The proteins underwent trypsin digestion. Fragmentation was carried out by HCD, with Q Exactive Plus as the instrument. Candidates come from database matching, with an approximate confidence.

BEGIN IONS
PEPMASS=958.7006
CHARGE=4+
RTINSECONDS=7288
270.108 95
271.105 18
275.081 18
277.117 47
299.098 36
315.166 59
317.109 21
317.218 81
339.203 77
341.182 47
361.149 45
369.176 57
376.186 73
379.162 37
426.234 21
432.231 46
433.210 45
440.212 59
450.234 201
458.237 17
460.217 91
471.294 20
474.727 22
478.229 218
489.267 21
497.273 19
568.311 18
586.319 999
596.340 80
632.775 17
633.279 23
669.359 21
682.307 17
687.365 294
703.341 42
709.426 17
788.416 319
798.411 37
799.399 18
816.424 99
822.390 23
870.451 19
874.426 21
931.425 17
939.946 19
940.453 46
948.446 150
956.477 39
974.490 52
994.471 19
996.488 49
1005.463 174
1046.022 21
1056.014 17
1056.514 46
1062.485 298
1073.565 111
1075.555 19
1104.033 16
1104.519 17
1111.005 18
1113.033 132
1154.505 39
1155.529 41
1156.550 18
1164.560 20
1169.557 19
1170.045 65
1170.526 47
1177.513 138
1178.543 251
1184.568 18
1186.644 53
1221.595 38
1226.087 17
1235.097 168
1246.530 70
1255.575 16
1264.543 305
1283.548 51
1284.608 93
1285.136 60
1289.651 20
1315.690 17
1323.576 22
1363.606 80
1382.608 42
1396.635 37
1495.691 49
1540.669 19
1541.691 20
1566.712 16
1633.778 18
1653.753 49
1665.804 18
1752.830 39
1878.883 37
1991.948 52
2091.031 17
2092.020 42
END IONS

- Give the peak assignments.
  270.108 -> int. PGD; 275.081 -> int. GGC[Carbamidomethyl]; 315.166 -> b4; 317.109 -> int. SDGG; 317.218 -> y3; 339.203 -> int. PQL; 369.176 -> int. PGDV; 426.234 -> int. PQLS; 440.212 -> int. PGDVA; 450.234 -> a5; 460.217 -> b5-H2O; 474.727 -> y9++; 478.229 -> b5; 489.267 -> y5; 497.273 -> int. PQLSA; 568.311 -> y6-H2O; 586.319 -> y6; 596.340 -> int. PQLSAV; 632.775 -> y13++; 633.279 -> y13++ isotope; 669.359 -> y7-H2O; 682.307 -> y14++; 687.365 -> y7; 703.341 -> b7; 788.416 -> y8; 798.411 -> b8-H2O; 799.399 -> b8-NH3; 816.424 -> b8; 931.425 -> y9-NH3; 948.446 -> y9; 956.477 -> b10-H2O; 974.490 -> b10; 1005.463 -> y10; 1056.014 -> b21++; 1062.485 -> y11; 1073.565 -> b11; 1104.033 -> b23-H2O++; 1104.519 -> b23-NH3++; 1113.033 -> b23++; 1169.557 -> b24-H2O++; 1170.045 -> b24-NH3++; 1170.526 -> y25-NH3++; 1177.513 -> y12; 1178.543 -> b24++; 1186.644 -> b12; 1226.087 -> b25-H2O++; 1235.097 -> b25++; 1246.530 -> y13-H2O; 1264.543 -> y13; 1315.690 -> b13; 1323.576 -> y27++; 1363.606 -> y14

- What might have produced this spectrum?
  TGVGYPQLSAVIEC[Carbamidomethyl]ADAAHGLGGMIVSDGGC[Carbamidomethyl]TTPGDVAK
Assignment confidence: almost certain
Lower-ranked matches: nothing close

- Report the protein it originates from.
  GMP reductase (guaC, P60560, Escherichia coli), residues 192 to 230.

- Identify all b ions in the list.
  b4, b5, b7, b8, b10, b11, b12, b13, b21, b23, b24 and b25.

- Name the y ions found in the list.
  y3, y5, y6, y7, y8, y9, y10, y11, y12, y13, y14 and y27.

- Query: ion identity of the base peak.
  The peak at m/z 586.319 comes from y6, that is, the last 6 residues (PGDVAK), charge 1+.